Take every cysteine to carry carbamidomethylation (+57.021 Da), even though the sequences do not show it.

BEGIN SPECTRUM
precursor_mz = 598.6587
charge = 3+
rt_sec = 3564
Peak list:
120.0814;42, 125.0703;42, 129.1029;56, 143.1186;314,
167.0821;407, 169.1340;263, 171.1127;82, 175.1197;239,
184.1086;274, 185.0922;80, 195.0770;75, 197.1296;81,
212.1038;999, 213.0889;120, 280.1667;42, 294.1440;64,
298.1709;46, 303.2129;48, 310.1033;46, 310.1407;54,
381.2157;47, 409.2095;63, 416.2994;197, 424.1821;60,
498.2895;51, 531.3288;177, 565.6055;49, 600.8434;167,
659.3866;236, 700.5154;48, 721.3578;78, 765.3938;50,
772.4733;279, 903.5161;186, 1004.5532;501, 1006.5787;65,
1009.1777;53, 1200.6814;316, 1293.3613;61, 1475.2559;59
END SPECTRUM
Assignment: AVPNPDPVTMLQDIKR
Est. probability: 0.99
Other candidates: none close
Modified residues: none
Calculated monoisotopic mass: 1792.9506 Da
Precursor mass error: +2.1 ppm
Intensity explained: 77%
Protein's organism: Homo sapiens
Measured neutral mass: 1792.954 Da
Stretches of unproven order: A1-V2, P3-D6, P7-V8
What each peak is:
internal-PN	212.1038
y8	1004.5532
y10	1200.6814
a2	143.1186
y6	772.4733
internal-PN-CO	184.1086
internal-VP-CO	169.1340
y1	175.1197
y5	659.3866
y3	416.2994
y7	903.5161
y4	531.3288
y10²⁺	600.8434
internal-PD	213.0889
b2	171.1127
internal-VP	197.1296
internal-PD-CO	185.0922
internal-PDPV	409.2095
internal-PNPD	424.1821
internal-PDP	310.1407
y2	303.2129

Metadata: The sample is from Homo sapiens. Fragmentation by HCD.